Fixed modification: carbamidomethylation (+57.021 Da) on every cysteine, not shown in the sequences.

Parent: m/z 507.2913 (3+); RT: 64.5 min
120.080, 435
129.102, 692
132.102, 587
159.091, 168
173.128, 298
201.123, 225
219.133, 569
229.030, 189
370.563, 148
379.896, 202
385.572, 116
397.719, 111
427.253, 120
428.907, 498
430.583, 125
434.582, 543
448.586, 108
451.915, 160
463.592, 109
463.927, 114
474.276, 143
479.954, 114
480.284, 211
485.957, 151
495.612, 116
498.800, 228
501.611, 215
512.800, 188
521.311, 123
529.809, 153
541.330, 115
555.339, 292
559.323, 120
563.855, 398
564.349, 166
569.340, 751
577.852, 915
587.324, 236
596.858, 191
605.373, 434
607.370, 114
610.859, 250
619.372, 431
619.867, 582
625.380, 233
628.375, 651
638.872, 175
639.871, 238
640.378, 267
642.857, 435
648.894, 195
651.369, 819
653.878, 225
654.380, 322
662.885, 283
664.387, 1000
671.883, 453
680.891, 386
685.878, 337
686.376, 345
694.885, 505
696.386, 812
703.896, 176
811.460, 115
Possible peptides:
1) KDVSRLRSVLM(ox)SL | very strong, 99%
Molecular formula: C64H118N20O20S; Monoisotopic mass: 1518.8552 Da; Mass error: -2.1 ppm; Intensity explained: 41%; Bonds covered: 6 of 12; Protein match: Clathrin light chain B (CLTB, P09497); Species: Homo sapiens; Measured neutral mass: 1518.852 Da; Order taken from the database: V3-V9
Assignments: y1+ 132.102, y2-H2O+ 201.123, y2+ 219.133, parent-CH4SO+++ 485.957, parent-NH3+++ 501.611, b9-NH3++ 512.800, b9++ 521.311, b10-NH3++ 569.340, b10++ 577.852, y11++ 638.872, b11-NH3++ 642.857, b11++ 651.369, y12-CH4SO++ 664.387, b12-H2O++ 685.878, b12-NH3++ 686.376, b12++ 694.885, y12++ 696.386

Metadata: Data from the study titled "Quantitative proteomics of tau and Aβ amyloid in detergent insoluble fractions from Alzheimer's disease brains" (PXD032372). Sample species: Homo sapiens. Conditions of this sample: material: frontal cortex; clinical group: Alzheimer's disease. Proteolytic enzyme: Lys-N. The spectra come from Orbitrap Eclipse, and fragmentation was by HCD.